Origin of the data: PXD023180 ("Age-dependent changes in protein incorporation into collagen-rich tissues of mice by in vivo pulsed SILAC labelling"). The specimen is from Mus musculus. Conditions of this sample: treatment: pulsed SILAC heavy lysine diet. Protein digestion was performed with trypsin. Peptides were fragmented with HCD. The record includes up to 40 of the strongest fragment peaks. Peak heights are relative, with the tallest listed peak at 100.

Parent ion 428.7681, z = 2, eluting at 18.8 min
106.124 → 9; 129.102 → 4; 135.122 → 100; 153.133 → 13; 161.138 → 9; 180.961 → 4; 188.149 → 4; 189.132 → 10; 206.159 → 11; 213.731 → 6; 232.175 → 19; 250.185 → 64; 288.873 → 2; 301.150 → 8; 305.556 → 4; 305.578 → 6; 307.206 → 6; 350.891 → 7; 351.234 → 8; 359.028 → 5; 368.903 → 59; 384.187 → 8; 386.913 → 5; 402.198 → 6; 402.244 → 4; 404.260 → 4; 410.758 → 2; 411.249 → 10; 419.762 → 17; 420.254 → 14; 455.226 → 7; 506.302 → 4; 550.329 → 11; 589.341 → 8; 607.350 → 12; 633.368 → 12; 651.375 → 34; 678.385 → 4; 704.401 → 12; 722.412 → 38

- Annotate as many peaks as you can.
  - 135.122: y1-H2O
- 153.133: y1
- 188.149: b2-H2O
- 189.132: b2-NH3
- 206.159: b2
- 232.175: y2-H2O
- 250.185: y2
- 301.150: internal ATGA
- 307.206: b3
- 351.234: y3
- 404.260: y4-H2O
- 419.762: parent-H2O^2
- 420.254: parent-NH3^2
- 506.302: b6
- 550.329: y6
- 589.341: b7-H2O
- 607.350: b7
- 633.368: y7-H2O
- 651.375: y7
- 704.401: b8
- 722.412: y8

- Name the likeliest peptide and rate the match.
  * K[Label:13C(6)]ATGAATPK[Label:13C(6)], 99%

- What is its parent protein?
  Histone H1.2 (H1-2, P15864), residues 140 to 148; it is shared, with other genes numbering 1.